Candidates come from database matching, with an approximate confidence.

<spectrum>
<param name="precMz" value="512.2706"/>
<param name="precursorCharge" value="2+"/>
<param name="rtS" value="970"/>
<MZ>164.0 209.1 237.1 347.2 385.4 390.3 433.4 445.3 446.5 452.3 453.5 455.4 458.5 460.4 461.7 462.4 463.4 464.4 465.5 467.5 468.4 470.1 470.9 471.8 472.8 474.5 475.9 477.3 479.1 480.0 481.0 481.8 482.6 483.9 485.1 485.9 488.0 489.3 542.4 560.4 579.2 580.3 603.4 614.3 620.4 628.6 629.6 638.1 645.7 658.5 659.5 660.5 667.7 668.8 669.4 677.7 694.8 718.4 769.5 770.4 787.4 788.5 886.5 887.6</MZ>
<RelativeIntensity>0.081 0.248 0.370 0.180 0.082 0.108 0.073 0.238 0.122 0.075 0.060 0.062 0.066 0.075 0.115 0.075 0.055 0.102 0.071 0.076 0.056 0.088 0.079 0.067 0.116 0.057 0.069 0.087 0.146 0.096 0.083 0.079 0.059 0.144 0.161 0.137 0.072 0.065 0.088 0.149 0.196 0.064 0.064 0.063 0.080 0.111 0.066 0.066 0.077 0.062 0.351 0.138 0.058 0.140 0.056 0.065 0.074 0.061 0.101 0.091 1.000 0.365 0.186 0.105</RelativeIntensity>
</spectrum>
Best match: HVQVDQAAR [confident, 99%]
Chemical formula: C42H70N16O14; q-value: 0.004
Fragment matches:
ion	m/z
y4	445.3
y5	560.4
y6	659.5
y7	787.4
y8	886.5
b2	237.1
b4	464.4
b5	579.2
y7-H2O	769.5
b3-H2O	347.2
a2	209.1
b5 isotope	580.3
y6 isotope	660.5
y7 isotope	788.5
y8 isotope	887.6

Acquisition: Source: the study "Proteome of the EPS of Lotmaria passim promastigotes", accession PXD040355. Sample conditions: organism: Lotmaria passim; material: extracellular polymeric substances with extracellular vesicles from promastigotes; time: late-log phase; extract: 100,000 x g ultracentrifugation pellet, in-gel trypsin digest. Peptides were produced with trypsin as the protease. Fragmentation was carried out by CID, with LTQ Orbitrap Velos as the instrument. MS2 resolution: low (0.5 m/z tolerance).